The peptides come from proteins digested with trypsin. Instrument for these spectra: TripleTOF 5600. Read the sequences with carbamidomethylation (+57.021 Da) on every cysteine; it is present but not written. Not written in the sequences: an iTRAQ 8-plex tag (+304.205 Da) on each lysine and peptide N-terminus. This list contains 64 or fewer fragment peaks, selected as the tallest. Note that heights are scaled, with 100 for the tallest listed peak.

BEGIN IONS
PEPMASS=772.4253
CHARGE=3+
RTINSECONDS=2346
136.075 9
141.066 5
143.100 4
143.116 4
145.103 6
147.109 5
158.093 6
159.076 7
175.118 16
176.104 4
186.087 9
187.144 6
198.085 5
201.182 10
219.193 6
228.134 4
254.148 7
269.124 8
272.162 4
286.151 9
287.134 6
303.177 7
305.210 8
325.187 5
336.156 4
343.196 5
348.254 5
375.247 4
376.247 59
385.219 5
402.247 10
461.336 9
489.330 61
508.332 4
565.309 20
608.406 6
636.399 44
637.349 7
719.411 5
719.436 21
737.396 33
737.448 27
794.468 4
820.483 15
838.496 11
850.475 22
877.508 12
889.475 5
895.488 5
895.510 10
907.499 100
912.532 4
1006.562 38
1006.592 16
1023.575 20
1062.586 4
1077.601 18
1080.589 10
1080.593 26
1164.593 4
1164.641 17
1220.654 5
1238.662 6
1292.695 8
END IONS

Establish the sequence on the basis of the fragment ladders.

Precursor at m/z 772.4253 and 3+, hence neutral mass 2314.254 Da.

Reading the y ions from the C-terminus, with water plus a proton (19.018) as the start:
y1 175.118: +156.100 = R
y2 303.177: +128.059 = Q
y3 402.247: +99.070 = V
y4 565.309: +163.062 = Y
y6 737.396: +172.087 = a gap consistent with A + T
y7 850.475: +113.079 = L/I
y8 907.499: +57.024 = G
y9 1006.562: +99.063 = V
y10 1077.601: +71.039 = A
y11 1164.641: +87.040 = S
y? 1292.695: +128.054 = a gap consistent with Q, or A + G
What remains between the final y ion and the whole peptide (MH+)? 1022.57 = an unresolved gap

For the b series, read from the N-terminus and start from a proton (1.007):
b1 376.247: +375.240 = A with the terminal +304.21
b2 489.330: +113.083 = L/I
b3 636.399: +147.069 = F
b4 737.448: +101.049 = T
b5 838.496: +101.048 = T
b6 895.510: +57.014 = G
b7 1023.575: +128.065 = Q
b8 1080.593: +57.018 = G
b10 1238.662: +158.069 = a gap consistent with A + S, or G + T

Across the two ladders, b 1080.593 to the complement of y 1164.641: 71.03 = A

Partial sequence: ALFTTGQGASAVGL<gap 172.087>YVQR. Each L may be isoleucine.

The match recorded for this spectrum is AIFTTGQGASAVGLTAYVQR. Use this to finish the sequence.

TA accounts for the 172.087 gap (calc. 172.085).
The whole peptide comes to 2314.259 Da, against 2314.254 measured.

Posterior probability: 0.99
Ion assignments: 907.499 is y8 | 489.330 is b2 | 376.247 is b1 | 636.399 is b3 | 1006.562 is y9 | 737.396 is y6 | 737.448 is b4 | 1080.593 is b8 | 850.475 is y7 | 719.436 is b4-H2O | 1023.575 is b7 | 565.309 is y4 | 1077.601 is y10 | 1164.641 is y11 | 175.118 is y1 | 820.483 is b5-H2O | 877.508 is b6-H2O | 838.496 is b5 | 402.247 is y3 | 895.510 is b6 | 286.151 is y2-NH3 | 461.336 is a2 | 136.075 is imm(Y) | 186.087 is internal-GQ | 269.124 is internal-TGQ-H2O | 305.210 is tag ion | 1292.695 is y13 | 254.148 is internal-GLT-H2O | 159.076 is internal-TG | 303.177 is y2 | 287.134 is internal-TGQ | 608.406 is a3 | 1238.662 is b10 | 158.093 is y1-NH3 | 889.475 is y8-H2O | 348.254 is a1 | 141.066 is internal-TG-H2O | 1220.654 is b10-H2O | 343.196 is internal-GLTA | 385.219 is y3-NH3 | 272.162 is internal-GLT | 1062.586 is b8-H2O | 336.156 is internal-TAY | 228.134 is internal-VQ